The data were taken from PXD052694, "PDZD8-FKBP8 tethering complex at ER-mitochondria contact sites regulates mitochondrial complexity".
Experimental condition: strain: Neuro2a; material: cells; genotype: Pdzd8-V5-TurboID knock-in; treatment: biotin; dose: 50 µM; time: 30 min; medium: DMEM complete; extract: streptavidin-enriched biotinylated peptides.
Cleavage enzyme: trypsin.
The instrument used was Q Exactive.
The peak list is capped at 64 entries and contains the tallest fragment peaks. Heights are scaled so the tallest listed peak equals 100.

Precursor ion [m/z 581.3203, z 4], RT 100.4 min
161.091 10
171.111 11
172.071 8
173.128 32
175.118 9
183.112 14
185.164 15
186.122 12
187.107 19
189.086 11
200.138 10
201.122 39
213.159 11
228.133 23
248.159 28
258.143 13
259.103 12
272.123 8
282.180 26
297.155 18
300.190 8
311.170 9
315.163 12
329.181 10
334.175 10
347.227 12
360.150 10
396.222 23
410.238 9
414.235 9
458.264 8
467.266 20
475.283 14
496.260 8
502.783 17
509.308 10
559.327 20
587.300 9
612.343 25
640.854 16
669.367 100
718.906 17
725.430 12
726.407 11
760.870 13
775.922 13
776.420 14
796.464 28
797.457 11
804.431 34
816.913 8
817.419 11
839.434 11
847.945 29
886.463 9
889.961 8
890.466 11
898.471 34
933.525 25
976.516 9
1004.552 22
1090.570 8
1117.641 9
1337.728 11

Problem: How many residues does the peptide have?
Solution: Number of residues: 23.

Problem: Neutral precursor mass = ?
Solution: 2321.252 Da, the result of (m/z minus 1.00728) times 4.

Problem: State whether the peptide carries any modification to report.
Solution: The answer is no.

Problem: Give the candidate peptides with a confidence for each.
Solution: ISVAGVTSGNVGYLAHAIHQVTK - 99%

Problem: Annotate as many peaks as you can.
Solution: y2 at 248.159 | y3 at 347.227 | y4 at 475.283 | y5 at 612.343 | y6 at 725.430 | y7 at 796.464 | y8 at 933.525 | y8++ at 467.266 | y9 at 1004.552 | y9++ at 502.783 | y10 at 1117.641 | y10++ at 559.327 | y11++ at 640.854 | y12 at 1337.728 | y12++ at 669.367 | y13++ at 718.906 | y14++ at 775.922 | y15++ at 804.431 | y16++ at 847.945 | y17++ at 898.471 | y19++ at 976.516 | b2 at 201.122 | b3 at 300.190 | b10 at 886.463 | y4-NH3 at 458.264 | y16-NH3++ at 839.434 | y17-NH3++ at 889.961 | b2-H2O at 183.112 | b3-H2O at 282.180 | b5-H2O at 410.238 | b6-H2O at 509.308 | a2 at 173.128 | int TS-CO at 161.091 | int VA at 171.111 | int GN at 172.071 | int SV at 187.107 | int TS at 189.086 | int QV-CO at 200.138 | int QV at 228.133 | int SVA at 258.143 | int SGN at 259.103 | int QVT-H2O at 311.170 | int SVAG at 315.163 | int QVT at 329.181 | int GYL at 334.175 | int TSGN at 360.150 | y14++ 13C at 776.420 | y17-NH3++ 13C at 890.466

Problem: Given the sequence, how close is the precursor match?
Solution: Using the theoretical m/z of 581.3196, one obtains an error of +1.3 ppm.

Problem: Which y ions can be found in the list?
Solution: y2, y3, y4, y5, y6, y7, y8, y9, y10, y11, y12, y13, y14, y15, y16, y17 and y19.